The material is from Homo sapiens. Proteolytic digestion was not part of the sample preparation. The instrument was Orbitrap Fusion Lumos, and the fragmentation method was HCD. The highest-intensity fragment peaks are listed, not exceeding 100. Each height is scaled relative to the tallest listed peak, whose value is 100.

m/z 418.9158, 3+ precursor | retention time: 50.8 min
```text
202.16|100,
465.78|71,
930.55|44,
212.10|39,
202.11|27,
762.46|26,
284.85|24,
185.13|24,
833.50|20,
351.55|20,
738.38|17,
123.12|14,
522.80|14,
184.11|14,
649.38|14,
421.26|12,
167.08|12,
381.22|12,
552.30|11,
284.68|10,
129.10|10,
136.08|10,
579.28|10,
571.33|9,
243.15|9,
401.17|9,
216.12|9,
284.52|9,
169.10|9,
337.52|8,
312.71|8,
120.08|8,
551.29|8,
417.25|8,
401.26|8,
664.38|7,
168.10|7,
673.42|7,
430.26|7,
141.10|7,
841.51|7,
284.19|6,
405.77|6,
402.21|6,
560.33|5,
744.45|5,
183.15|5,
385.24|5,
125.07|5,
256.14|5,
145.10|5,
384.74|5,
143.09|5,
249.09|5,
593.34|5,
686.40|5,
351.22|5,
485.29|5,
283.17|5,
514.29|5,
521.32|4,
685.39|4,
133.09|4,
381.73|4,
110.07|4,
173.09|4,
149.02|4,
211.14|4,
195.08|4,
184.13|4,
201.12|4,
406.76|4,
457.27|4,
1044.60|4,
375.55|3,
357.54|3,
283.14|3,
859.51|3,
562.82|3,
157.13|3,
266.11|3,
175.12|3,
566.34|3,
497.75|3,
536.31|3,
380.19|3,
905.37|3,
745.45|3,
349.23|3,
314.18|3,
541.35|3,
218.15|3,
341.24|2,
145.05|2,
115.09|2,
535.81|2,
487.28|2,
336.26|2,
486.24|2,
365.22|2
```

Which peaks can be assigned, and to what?
218.15 y_2 +KA; 365.22 y_3 +F; 521.32 y_4 +R; 649.38 y_5 +Q; 762.46 y_6 +L; 381.73 y_6^2+; 833.50 y_7 +A; 417.25 y_7^2+; 930.55 y_8 +P; 465.78 y_8^2+; 1044.60 y_9 +N; 522.80 y_9^2+; 571.33 y_10^2+ +P; 381.22 y_10^3+; 211.14 b_2 +LP; 201.12 y_2-NH3; 457.27 y_8-NH3^2+; 514.29 y_9-NH3^2+; 562.82 y_10-NH3^2+; 183.15 a_2; 283.14 NPA internal; 380.19 PNPA internal; 560.33 QRFK internal; 566.34 PALQR internal; 120.08 immonium F

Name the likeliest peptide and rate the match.
* LPNPALQRFKA: 0.99